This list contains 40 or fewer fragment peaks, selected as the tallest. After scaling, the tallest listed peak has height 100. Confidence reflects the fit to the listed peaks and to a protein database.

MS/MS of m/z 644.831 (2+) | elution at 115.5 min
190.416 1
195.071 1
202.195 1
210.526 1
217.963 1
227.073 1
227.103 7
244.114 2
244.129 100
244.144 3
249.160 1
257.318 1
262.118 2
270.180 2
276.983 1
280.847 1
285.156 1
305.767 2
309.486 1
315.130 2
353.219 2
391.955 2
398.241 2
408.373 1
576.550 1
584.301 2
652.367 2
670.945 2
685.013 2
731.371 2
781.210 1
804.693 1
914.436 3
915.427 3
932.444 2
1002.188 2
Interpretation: LGVQGEFNSLPQ
Confidence: very strong, 99%
Molecular formula: C57H89N15O19 | Cleavages seen: 6 of 11 | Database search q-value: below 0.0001 | Protein's organism: Chlorobaculum tepidum | Observed mass: 1287.647 Da | Residues the ladder does not order: L1-V3, G5-E6, N8-S9, P11-Q12
Identified fragments: 227.103 is y2-NH3; 244.129 is y2; 262.118 is internal FN; 270.180 is b3; 285.156 is internal GVQ; 315.130 is internal QGE; 398.241 is b4; 584.301 is b6; 731.371 is b7; 914.436 is b9-H2O; 915.427 is b9-NH3; 932.444 is b9

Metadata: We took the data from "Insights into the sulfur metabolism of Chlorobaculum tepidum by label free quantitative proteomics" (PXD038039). The sample was prepared from Chlorobaculum tepidum TLS. Experimental condition: material: whole cell lysate; time: 40 hours post incubation. Proteolytic enzyme: trypsin. MS2 fragmentation method: HCD.